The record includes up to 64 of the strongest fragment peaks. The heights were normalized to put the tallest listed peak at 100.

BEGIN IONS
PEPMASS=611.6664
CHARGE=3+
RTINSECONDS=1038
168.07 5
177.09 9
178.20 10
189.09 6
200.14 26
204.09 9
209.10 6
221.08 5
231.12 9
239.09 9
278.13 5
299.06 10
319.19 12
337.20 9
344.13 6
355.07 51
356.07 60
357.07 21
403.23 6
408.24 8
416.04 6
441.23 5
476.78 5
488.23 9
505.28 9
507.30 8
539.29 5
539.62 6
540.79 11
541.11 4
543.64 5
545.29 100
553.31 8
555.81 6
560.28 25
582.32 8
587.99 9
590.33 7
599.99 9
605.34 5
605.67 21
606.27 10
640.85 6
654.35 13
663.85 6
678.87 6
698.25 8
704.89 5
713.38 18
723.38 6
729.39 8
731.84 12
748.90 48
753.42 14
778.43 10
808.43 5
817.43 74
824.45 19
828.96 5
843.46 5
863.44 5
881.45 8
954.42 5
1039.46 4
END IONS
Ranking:
- AKHAVSEGTKAVTKFTSA, 99%
Chemical formula: C80H133N23O26 | Error: -1.0 ppm | Matched intensity: 59% | Bond coverage: 14 of 17 | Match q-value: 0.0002 | Observed mass: 1831.977 Da | Stretches of unproven order: S6-E7, G8-T9, S17-A18
Matched peaks:
m/z 545.29: y16+++
m/z 817.43: y16++
m/z 748.90: y15++
m/z 200.14: b2
m/z 605.67: precursor-H2O+++
m/z 824.45: y8
m/z 713.38: y14++
m/z 753.42: y7
m/z 654.35: y6
m/z 319.19: b3-H2O
m/z 540.79: b11++
m/z 778.43: b15++
m/z 587.99: y17+++
m/z 505.28: b10++
m/z 177.09: y2
m/z 337.20: b3
m/z 881.45: b9
m/z 507.30: b5
m/z 408.24: b4
m/z 590.33: b12++
m/z 723.38: b7
m/z 189.09: int TS
m/z 640.85: b13++
m/z 555.81: y11++
m/z 663.85: y13++
m/z 209.10: int HA
m/z 441.23: b9++
m/z 704.89: b14++
m/z 278.13: y3
m/z 863.44: b9-H2O
m/z 808.43: y16-H2O++
m/z 828.96: b16++
m/z 476.78: y9++

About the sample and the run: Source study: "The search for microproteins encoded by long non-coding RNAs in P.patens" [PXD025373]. Biological source: Physcomitrium patens. Sample details: material: gametophore; extract: endogenous peptides. Digestion protocol: none (no protease). Fragment spectra were generated by HCD and measured on Q Exactive HF.